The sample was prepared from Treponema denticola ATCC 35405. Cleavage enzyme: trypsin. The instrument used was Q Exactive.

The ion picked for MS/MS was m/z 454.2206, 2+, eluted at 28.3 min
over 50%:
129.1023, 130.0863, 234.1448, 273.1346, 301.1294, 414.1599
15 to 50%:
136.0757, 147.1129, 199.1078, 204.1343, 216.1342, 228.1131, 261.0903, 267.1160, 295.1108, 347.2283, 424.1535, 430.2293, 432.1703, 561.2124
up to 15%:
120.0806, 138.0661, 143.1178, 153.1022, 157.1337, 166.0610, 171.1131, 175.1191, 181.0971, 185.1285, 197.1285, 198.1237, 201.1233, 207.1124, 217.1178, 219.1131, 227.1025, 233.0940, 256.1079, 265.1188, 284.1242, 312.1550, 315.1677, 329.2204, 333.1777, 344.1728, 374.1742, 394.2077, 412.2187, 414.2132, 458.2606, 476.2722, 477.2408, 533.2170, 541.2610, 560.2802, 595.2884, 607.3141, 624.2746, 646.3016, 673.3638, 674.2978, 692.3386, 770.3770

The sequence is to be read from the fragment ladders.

The precursor at m/z 454.2206, charge 2+, has a neutral mass of 906.427 Da.

y ladder from the C-terminus, baseline water + proton = 19.018:
y1 147.1129: +128.0951 = K
y2 234.1448: +87.0319 = S
y3 347.2283: +113.0835 = L/I
y4 476.2722: +129.0439 = E
y5 607.3141: +131.0419 = M
y6 770.3770: +163.0629 = Y
From the final y ion to the whole peptide (MH+): 137.06 = H

b ladder from the N-terminus, baseline proton = 1.007:
b2 301.1294: +300.1221 = a gap consistent with H + Y, or N + W
b3 432.1703: +131.0409 = M
b4 561.2124: +129.0421 = E
b5 674.2978: +113.0854 = L/I
MH+ - H2O - last b ion: 215.13 = a gap consistent with K + S

The peptide assignment is HYMELSK, for which the calculated mass is 906.427 Da. Caveat: nothing in these steps tells L from I.

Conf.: 99%
Ions assigned: y1+ 147.1129; y2+ 234.1448; y3+ 347.2283; y4+ 476.2722; y5+ 607.3141; y6+ 770.3770; b2+ 301.1294; b3+ 432.1703; b4+ 561.2124; b5+ 674.2978; y1-H2O+ 129.1023; y1-NH3+ 130.0863; y2-H2O+ 216.1342; y2-NH3+ 217.1178; y3-H2O+ 329.2204; y4-H2O+ 458.2606; b3-H2O+ 414.1599; a2+ 273.1346; a4+ 533.2170; a5+ 646.3016; internal LS 201.1233; internal ME-CO 233.0940; internal ME 261.0903; internal YM-CO 267.1160; internal YM 295.1108; internal MEL 374.1742; internal YME 424.1535; Imm-Y 136.0757